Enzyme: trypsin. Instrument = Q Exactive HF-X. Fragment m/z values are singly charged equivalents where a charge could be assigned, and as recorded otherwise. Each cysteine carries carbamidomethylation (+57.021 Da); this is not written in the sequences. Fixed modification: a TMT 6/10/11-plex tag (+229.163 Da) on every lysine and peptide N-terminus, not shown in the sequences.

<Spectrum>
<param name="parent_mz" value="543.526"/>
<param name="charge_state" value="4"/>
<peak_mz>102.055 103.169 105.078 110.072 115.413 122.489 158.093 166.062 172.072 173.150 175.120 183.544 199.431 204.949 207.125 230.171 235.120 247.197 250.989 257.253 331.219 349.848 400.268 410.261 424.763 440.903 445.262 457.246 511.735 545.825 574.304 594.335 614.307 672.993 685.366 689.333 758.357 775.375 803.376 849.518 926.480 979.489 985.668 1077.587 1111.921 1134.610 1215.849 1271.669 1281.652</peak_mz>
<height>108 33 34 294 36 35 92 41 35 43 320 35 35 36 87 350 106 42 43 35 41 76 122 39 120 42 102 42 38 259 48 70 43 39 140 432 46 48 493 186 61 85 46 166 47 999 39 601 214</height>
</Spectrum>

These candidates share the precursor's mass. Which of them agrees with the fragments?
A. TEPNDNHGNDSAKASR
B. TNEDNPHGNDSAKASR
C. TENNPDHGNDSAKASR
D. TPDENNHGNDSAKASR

B. Compare the matched b and y ions: 7 for A, 10 for B, 8 for C and 7 for D.

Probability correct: 0.99
Peaks accounted for: y9 = 1134.61; y10 = 1271.67; b5 = 803.38; b4 = 689.33; cleaved tag = 230.17; y1 = 175.12; H immonium = 110.07; y8 = 1077.59; y6++ = 424.76; E immonium = 102.06; int(PH) = 235.12; b2 = 445.26; y1-NH3 = 158.09; int(PH-CO) = 207.13; b3 = 574.30; b1 = 331.22; int(GN) = 172.07